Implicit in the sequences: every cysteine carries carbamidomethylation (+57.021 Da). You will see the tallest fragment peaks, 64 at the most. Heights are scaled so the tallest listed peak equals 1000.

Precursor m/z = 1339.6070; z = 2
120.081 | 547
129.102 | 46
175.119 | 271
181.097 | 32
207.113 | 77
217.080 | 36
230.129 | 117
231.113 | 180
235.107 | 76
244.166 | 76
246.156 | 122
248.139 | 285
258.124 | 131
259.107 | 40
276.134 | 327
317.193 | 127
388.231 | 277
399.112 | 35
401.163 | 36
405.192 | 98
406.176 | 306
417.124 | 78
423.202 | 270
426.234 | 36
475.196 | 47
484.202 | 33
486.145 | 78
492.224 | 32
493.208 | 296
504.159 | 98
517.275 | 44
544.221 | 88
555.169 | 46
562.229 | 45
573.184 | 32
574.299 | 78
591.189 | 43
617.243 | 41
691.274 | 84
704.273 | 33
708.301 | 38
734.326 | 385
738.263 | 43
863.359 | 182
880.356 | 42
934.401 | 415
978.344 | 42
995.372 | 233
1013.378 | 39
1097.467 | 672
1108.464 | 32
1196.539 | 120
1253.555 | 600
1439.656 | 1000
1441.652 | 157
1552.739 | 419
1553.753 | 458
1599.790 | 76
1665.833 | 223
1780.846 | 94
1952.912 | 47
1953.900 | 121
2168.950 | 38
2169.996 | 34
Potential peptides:
#1 QFFSSEGDDIIVSGVYAECGEAAAR [99%]
Formula: C115H172N30O42S
Intensity explained: 84%
Order not shown by the fragments: Q1-F2, S5-E6, G7-D8, V12-S13
Assignments:
- imm(F), 120.081
- y1, 175.119
- int FS-CO, 207.113
- int SE, 217.080
- int FS, 235.107
- y2, 246.156
- a2, 248.139
- b2-H2O, 258.124
- b2-NH3, 259.107
- b2, 276.134
- y3, 317.193
- y4, 388.231
- int GDDI, 401.163
- b3-H2O, 405.192
- b3-NH3, 406.176
- int EGDD, 417.124
- b3, 423.202
- b4-H2O, 492.224
- b4-NH3, 493.208
- y5, 517.275
- y6, 574.299
- b6-H2O, 708.301
- y7, 734.326
- y8, 863.359
- b8-H2O, 880.356
- y9, 934.401
- b9-H2O, 995.372
- b9, 1013.378
- y10, 1097.467
- b10-H2O, 1108.464
- y11, 1196.539
- y12, 1253.555
- y14, 1439.656
- y15, 1552.739
- y15 13C, 1553.753
- y16, 1665.833
- y17, 1780.846
- y19, 1952.912
- y21, 2168.950

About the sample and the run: Species in the dataset: Spodoptera frugiperda and Trichoplusia ni. Sample conditions: strain: Sf21; material: cells; extract: tryptic peptides, high pH reversed-phase prefractionated; method: MaxQuant Andromeda peak list, HCD FTMS. The digestion used trypsin. Charge deconvolution was applied to those fragments whose charge was readable.